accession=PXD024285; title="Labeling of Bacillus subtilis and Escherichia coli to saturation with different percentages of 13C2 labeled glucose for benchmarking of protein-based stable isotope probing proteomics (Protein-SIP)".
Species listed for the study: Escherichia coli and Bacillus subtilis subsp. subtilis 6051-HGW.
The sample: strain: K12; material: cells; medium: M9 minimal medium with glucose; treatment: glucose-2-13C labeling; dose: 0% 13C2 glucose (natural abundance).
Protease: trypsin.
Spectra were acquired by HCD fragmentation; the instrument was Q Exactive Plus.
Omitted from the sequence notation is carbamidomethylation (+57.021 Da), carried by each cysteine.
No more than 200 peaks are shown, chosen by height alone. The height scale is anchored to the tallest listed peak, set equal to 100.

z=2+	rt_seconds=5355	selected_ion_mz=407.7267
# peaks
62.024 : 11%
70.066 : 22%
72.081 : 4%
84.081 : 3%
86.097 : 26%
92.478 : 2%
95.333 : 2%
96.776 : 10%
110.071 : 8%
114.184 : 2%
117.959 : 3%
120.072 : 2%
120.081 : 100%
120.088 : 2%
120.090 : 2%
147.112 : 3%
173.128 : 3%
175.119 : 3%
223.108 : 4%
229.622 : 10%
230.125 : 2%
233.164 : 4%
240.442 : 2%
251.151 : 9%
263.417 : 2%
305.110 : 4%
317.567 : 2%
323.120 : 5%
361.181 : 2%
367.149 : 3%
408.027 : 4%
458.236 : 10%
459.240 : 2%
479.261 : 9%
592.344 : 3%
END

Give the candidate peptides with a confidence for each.
HLVEIFG
ID confidence: 0.85

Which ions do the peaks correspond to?
mz,ion
72.081,Imm-V
86.097,Imm-L/I
110.071,Imm-H
120.081,Imm-F
223.108,y2
251.151,b2
479.261,b4
592.344,b5

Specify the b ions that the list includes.
b2, b4 and b5.

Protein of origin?
NADPH:quinone oxidoreductase MdaB (mdaB, P0AEY7, Escherichia coli), residues 187 to 193.